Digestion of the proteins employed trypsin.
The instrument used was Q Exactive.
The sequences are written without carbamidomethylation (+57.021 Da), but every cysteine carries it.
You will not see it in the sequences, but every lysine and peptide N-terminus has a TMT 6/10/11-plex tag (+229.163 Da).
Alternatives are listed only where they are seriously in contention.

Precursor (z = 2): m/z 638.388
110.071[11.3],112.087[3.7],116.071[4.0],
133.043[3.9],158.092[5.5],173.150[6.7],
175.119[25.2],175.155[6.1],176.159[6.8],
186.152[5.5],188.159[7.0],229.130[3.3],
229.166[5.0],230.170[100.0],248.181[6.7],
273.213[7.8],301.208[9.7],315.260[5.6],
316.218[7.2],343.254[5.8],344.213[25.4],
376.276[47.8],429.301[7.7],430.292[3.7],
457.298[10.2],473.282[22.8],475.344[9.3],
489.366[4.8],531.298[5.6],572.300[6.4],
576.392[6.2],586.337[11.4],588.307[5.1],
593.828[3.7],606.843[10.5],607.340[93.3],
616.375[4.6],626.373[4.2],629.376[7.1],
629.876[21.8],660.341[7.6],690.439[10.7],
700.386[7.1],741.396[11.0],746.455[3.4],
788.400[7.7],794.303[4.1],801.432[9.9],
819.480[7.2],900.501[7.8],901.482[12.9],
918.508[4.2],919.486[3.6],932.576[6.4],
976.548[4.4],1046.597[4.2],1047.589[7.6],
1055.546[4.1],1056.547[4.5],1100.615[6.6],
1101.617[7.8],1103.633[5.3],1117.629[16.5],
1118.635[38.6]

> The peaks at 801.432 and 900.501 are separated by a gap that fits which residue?
The gap amounts to 99.069; the matching residue is valine (V) at residue mass 99.068.

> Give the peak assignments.
376.276 → y1 +K
475.344 → y2 +V
576.392 → y3 +T
690.439 → y4 +N
819.480 → y5 +E
344.213 → b1 +N
457.298 → b2 +L
586.337 → b3 +E
700.386 → b4 +N
801.432 → b5 +T
900.501 → b6 +V
316.218 → a1
429.301 → a2
629.876 → precursor-NH3++
230.170 → tag ion

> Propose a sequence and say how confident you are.
  NLENTVK (99%)
Apparently also in the isolation window: ATEEQLK [z=2] - b3 531.298, b4 660.341, b5 788.400, b6 901.482, y6 976.548